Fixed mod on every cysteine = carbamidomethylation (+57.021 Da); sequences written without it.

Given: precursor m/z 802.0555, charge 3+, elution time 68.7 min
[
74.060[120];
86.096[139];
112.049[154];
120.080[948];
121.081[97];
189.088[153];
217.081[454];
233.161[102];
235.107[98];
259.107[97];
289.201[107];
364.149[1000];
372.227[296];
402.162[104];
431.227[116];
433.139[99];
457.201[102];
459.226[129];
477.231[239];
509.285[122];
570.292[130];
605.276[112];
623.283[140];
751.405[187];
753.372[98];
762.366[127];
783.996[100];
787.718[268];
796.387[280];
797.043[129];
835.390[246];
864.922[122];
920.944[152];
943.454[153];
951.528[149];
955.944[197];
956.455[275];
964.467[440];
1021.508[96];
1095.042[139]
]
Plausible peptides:
* TDFISK[Carbamyl]ESAQDGMSIELHPGAK 90%
Elemental formula: C102H162N28O37S
Matched intensity: 68%
Bonds covered: 11 of 21
Protein match: C4-dicarboxylate ABC transporter substrate-binding protein (imp, I3R8S8)
Explained peaks:
mz,ion
74.060,y1^2
372.227,y4
509.285,y5
751.405,y7
951.528,y9
570.292,y11^2
835.390,y16^2
920.944,y17^2
964.467,y18^2
217.081,b2
364.149,b3
477.231,b4
762.366,y15-NH3^2
955.944,y18-NH3^2
459.226,b4-H2O
189.088,a2
796.387,precursor-NH3^3
402.162,SAQD internal
86.096,Imm-L/I
120.080,Imm-F

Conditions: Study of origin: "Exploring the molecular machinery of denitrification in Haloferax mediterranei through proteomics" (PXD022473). The biological source of the sample is Haloferax mediterranei ATCC 33500. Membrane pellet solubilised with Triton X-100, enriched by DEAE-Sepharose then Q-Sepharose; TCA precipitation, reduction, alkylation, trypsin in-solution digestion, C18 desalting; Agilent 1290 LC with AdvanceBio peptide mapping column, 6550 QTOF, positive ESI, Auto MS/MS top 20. Conditions of this sample: strain: R-4 (ATCC 33500); material: membrane fraction (detergent micelles); genotype: wild type; treatment: anaerobic with 50 mM nitrate (denitrifying); time: 6 days anaerobic incubation; medium: 20% salt water with 0.5% yeast extract; extract: Triton X-100 solubilised membrane proteins; method: reversed-phase peptide LC, positive ESI QTOF, Auto MS/MS. The peptides come from proteins digested with trypsin. Peptides were fragmented with CID.